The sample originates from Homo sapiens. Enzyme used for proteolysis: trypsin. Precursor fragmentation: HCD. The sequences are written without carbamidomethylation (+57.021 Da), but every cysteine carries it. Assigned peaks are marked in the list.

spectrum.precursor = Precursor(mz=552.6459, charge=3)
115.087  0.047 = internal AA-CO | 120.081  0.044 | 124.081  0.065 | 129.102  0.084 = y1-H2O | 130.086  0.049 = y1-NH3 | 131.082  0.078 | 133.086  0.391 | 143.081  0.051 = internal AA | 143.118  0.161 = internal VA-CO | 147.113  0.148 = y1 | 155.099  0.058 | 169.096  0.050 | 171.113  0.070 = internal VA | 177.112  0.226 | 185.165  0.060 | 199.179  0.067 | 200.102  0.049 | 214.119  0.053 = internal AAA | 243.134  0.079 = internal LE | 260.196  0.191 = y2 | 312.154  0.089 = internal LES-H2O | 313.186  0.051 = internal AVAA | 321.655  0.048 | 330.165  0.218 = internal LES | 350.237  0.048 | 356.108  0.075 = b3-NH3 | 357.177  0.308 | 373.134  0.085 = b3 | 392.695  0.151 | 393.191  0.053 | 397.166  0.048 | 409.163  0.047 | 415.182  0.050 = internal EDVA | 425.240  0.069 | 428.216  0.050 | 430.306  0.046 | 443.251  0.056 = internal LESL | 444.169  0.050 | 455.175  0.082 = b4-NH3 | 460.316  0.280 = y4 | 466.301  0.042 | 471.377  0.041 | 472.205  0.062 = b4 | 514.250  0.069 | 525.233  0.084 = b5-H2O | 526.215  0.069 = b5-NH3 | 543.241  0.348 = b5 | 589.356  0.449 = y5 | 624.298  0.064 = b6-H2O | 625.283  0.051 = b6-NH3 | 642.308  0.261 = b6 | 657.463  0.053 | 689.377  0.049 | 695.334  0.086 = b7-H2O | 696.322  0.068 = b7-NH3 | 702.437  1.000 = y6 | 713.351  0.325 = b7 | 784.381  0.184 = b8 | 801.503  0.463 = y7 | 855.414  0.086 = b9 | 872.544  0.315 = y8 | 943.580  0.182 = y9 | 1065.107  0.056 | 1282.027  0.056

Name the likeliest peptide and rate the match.
QEDVAVAAAVLESLLK, high, 99%

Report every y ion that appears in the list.
y1, y2, y4, y5, y6, y7, y8 and y9.

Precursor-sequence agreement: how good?
The calculated m/z comes out at 552.6453, for an error of +1.0 ppm.